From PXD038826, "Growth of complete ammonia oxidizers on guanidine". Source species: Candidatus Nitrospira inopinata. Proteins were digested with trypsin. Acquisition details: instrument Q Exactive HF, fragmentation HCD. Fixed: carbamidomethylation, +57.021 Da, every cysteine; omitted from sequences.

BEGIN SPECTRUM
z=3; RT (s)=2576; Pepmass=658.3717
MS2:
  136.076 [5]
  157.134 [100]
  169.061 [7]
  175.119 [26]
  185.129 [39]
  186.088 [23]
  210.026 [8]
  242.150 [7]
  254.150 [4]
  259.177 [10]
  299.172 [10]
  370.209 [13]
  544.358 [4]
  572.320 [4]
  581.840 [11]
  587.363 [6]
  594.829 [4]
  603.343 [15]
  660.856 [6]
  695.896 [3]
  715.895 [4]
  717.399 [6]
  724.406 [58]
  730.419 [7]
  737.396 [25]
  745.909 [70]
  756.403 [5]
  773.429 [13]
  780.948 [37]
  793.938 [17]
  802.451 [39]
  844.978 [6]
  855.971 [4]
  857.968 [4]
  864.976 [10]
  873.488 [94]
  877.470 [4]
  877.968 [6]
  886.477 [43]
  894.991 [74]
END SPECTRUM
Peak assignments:
| m/z | ion |
|---|---|
| 157.134 | a(2) |
| 894.991 | y(15)++ |
| 745.909 | y(12)++ |
| 886.477 | y(15)-NH3++ |
| 185.129 | b(2) |
| 802.451 | y(13)++ |
| 175.119 | y(1) |
| 737.396 | y(12)-NH3++ |
| 186.088 | internal GQ |
| 793.938 | y(13)-NH3++ |
| 603.343 | y(9)++ |
| 370.209 | b(4) |
| 773.429 | y(6) |
| 299.172 | internal IGQ |
| 242.150 | b(3) |
| 717.399 | y(11)++ |
| 587.363 | y(4) |
| 660.856 | y(10)++ |
| 756.403 | y(6)-NH3 |
| 136.076 | Imm-Y |
| 857.968 | y(14)-NH3++ |
| 594.829 | y(9)-NH3++ |
Sequences that fit:
1. AIGQIGLDRYLGEQIK(+43.01)R (confidence 80%)
2. another sequence or form (confidence 20%)